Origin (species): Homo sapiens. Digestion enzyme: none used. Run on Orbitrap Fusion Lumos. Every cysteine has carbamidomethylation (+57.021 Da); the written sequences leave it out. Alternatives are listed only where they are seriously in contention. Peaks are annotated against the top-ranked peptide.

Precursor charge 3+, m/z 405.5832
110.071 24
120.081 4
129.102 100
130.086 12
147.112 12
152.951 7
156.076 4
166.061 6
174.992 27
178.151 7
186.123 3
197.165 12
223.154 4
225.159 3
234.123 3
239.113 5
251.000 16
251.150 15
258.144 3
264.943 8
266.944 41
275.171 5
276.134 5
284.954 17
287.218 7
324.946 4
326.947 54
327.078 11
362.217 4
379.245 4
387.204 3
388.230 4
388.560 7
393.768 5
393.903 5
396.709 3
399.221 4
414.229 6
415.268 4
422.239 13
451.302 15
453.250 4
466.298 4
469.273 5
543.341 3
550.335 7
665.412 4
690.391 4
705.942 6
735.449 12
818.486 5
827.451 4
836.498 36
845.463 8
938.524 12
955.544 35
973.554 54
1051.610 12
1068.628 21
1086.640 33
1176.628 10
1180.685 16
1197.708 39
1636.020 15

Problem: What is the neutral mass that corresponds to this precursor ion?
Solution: The m/z less the proton mass (1.00728), all multiplied by 3, is 1213.728 Da.

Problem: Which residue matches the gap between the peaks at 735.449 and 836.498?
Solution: The observed gap, 101.049, agrees with the residue mass of threonine (T), 101.048.

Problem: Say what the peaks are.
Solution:
ion	m/z
y1-H2O	129.10
y8	973.55
y7	836.50
y8-H2O	955.54
y9	1086.64
Imm-H	110.07
b9	1068.63
y3	422.24
b9-NH3	1051.61
y1	147.11
y6	735.45
y1-NH3	130.09
y4	550.34
y2	275.17
y7-H2O	818.49
b6	665.41
b3	379.25
TGKK internal	415.27
Imm-F	120.08
b3-NH3	362.22
y2-NH3	258.14
b2-NH3	225.16

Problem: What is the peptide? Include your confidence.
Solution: KIHTGKKFQK
How sure: confident, 99%
Next best: none close

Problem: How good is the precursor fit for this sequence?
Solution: Using the theoretical m/z of 405.5838, one obtains an error of -1.4 ppm.

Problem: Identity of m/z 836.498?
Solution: Peak m/z 836.498 -> y7: the last 7 residues (TGKKFQK), charge 1+.

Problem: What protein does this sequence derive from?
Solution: Zinc finger protein 195 (ZNF195, O14628), residues 264 to 273.